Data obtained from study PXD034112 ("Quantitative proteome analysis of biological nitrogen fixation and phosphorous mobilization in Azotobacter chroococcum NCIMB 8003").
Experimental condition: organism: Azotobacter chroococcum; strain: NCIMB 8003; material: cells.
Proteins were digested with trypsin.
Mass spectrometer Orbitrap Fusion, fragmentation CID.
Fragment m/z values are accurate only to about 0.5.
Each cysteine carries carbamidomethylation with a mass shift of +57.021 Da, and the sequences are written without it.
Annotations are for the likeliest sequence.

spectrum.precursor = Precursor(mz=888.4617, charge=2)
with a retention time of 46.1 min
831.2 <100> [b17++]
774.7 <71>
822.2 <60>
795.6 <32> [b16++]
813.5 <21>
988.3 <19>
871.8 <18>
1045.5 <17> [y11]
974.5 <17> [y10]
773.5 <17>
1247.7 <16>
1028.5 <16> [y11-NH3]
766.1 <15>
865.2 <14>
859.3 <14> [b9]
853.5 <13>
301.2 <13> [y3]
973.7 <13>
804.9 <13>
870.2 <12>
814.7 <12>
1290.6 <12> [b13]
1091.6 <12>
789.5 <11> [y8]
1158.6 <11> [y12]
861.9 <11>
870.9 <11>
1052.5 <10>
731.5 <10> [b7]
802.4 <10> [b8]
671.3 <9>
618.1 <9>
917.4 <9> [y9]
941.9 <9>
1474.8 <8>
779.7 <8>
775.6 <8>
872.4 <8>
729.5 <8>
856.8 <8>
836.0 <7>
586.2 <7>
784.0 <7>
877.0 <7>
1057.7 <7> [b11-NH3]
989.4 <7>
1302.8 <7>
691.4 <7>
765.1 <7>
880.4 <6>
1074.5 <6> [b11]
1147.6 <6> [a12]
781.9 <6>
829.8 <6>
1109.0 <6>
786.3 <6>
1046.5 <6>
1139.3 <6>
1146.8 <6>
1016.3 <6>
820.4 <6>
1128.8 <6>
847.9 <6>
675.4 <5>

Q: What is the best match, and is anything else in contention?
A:
* LTGQAFIAGQSTDKGNAP (99%)

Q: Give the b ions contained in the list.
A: b7, b8, b9, b11, b13, b16 and b17.

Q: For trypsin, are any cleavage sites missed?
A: 1 left uncut: after K14.

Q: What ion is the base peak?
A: The signal at m/z 831.2 is annotated b17++: the first 17 residues (LTGQAFIAGQSTDKGNA), charge 2+.